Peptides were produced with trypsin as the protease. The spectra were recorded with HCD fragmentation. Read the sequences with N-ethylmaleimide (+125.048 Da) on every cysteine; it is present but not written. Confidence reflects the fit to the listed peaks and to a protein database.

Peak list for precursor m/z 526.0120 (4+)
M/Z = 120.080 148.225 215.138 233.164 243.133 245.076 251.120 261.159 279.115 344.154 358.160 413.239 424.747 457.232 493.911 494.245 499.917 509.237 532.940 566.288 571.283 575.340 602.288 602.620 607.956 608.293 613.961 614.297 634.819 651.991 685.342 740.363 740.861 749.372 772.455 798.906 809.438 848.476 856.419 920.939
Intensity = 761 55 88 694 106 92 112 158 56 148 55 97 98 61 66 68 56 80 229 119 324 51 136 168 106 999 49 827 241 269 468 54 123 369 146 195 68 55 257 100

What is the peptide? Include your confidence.
FLEDVQTHTQCVPFRR
Conf.: 99%

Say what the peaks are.
- 120.080: imm. F
- 215.138: int. LE-CO
- 233.164: a2
- 243.133: int. LE
- 245.076: int. ED
- 261.159: b2
- 358.160: int. LED
- 457.232: y10(3+)
- 499.917: y11(3+)
- 532.940: y12(3+)
- 566.288: y8(2+)
- 571.283: y13(3+)
- 575.340: y4
- 614.297: y14(3+)
- 634.819: y9(2+)
- 651.991: y15(3+)
- 685.342: y10(2+)
- 740.363: y11-H2O(2+)
- 740.861: y11-NH3(2+)
- 749.372: y11(2+)
- 798.906: y12(2+)
- 856.419: y13(2+)
- 920.939: y14(2+)

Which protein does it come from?
FGENESH: predicted gene_11.181 protein (FGENESH: predicted gene_11.181, A0A0K3CJI0, Rhodotorula toruloides), residues 80 to 95; number of other genes with the same peptide: 3.